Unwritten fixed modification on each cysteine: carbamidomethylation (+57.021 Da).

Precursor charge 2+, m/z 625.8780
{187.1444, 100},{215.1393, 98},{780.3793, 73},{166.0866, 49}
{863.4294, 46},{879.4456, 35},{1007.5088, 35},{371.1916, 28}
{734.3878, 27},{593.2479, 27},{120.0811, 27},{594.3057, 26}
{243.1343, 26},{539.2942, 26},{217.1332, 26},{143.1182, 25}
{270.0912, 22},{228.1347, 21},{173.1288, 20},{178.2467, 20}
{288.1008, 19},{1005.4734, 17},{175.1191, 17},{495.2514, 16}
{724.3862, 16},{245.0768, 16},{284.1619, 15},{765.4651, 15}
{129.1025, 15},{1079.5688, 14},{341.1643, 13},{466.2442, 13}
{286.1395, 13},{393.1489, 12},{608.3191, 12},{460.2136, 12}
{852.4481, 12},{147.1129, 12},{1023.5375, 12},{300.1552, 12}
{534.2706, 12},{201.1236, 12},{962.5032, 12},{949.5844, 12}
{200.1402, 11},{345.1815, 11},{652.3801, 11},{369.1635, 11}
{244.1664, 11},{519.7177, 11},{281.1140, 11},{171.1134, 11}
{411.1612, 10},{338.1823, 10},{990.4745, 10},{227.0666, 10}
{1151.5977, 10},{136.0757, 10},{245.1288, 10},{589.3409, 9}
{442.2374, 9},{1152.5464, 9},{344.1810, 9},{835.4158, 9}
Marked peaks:
147.11 y1
442.24 y4
539.29 y5
652.38 y6
765.47 y7
949.58 y9
129.10 y1-H2O
284.16 b3-H2O
Proposed peptide: STLALILPHTGK
Confidence: 0.90
PTMs: none; Elemental formula: C57H99N15O16; Monoisotopic mass: 1249.7394 Da; Error: +1.6 ppm; Cleavages seen: 6 of 11; Species: Moorella thermoacetica; Measured neutral mass: 1249.741 Da
Looks chimeric with: LEQVWQQYR, charge 2, m/z 625.32; its peaks: y1 175.12, b2 243.13, y2 338.18, b3 371.19, y3 466.24, y5 780.38, y6 879.45, y7 1007.51

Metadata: Biological source: Moorella thermoacetica ATCC 39073. Experimental condition: strain: ATCC 39073. Protease: trypsin. Acquisition details: instrument Orbitrap Fusion Lumos, fragmentation HCD.